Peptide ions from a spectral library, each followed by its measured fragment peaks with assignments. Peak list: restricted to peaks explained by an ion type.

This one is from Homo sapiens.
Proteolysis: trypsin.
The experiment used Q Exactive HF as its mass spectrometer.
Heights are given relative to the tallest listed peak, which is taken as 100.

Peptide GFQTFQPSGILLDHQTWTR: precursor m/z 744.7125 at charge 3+
<peaks>
110.071 12.8 imm(H)
120.081 100.0 imm(F)
175.119 28.3 y1
177.102 74.4 a2
185.092 15.6 internal PS
201.124 17.6 internal LD-CO
205.098 29.0 b2
212.103 17.4 internal QT-H2O
221.129 13.8 internal TF-CO
229.118 7.7 internal LD
230.115 11.3 internal QT
242.114 16.9 internal PSG
249.124 7.5 internal TF
276.135 28.3 internal FQ
355.198 19.0 internal PSGI
359.172 10.1 internal FQT-H2O
377.182 10.3 internal FQT
414.709 6.5 y6++
416.193 13.1 b4-H2O
434.204 11.0 b4
462.246 7.2 y3
468.283 8.1 internal PSGIL
585.306 13.3 y9++
670.362 11.7 y11++
691.354 20.5 y5
713.878 14.2 y12++
753.397 9.6 y13-H2O++
762.403 85.6 y13++
817.427 26.7 y14-H2O++
817.922 45.3 y14-NH3++
828.413 56.5 y6
943.439 40.4 y7
1056.525 42.2 y8
1169.607 40.1 y9
1339.711 10.6 y11
1426.739 12.0 y12
1523.798 46.2 y13
</peaks>
Assignment confidence: 0.99

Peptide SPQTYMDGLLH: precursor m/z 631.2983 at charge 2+
<peaks>
110.071 60.4 imm(H)
136.076 78.0 imm(Y)
156.077 100.0 y1
157.097 39.7 a2
185.092 39.2 b2
269.161 27.6 y2
327.169 9.8 internal PQT
439.265 14.7 y4
554.293 15.7 y5
685.337 11.8 y6
848.400 14.6 y7
949.450 27.1 y8
1060.485 11.6 y9-NH3
</peaks>
Assignment confidence: 0.99